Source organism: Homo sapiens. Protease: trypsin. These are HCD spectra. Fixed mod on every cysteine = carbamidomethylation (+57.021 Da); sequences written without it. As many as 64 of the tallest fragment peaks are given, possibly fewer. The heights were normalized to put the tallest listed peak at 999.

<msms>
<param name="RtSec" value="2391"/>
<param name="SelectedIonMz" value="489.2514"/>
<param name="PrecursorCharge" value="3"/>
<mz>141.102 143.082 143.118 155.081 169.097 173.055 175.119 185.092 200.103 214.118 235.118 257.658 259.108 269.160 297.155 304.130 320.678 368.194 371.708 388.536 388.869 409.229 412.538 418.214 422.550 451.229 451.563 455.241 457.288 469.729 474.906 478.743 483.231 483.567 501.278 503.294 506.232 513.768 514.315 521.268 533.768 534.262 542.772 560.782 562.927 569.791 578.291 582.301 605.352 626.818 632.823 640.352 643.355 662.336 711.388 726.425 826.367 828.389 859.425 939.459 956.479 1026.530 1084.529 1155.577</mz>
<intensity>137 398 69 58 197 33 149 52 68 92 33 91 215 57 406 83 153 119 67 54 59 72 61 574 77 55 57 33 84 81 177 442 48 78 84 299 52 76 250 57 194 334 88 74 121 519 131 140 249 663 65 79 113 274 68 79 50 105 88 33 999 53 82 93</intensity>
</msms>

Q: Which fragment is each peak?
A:
141.10  internal AP-CO
143.08  b1+
155.08  internal GP
169.10  internal AP
185.09  internal PS
200.10  internal AQ
214.12  b2+
257.66  y5++
297.16  internal PAQ
368.19  internal APAQ
418.21  y12+++
457.29  y4+
478.74  y9++
533.77  y10-H2O++
534.26  y10-NH3++
542.77  y10++
578.29  y11++
626.82  y12++
643.36  y6+
662.34  y13++
859.43  y8+
939.46  y9-NH3+
956.48  y9+
1084.53  y10+
1155.58  y11+

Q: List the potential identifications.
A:
1. (carb)-VAPAQPSEEGPGRK (confidence 99%)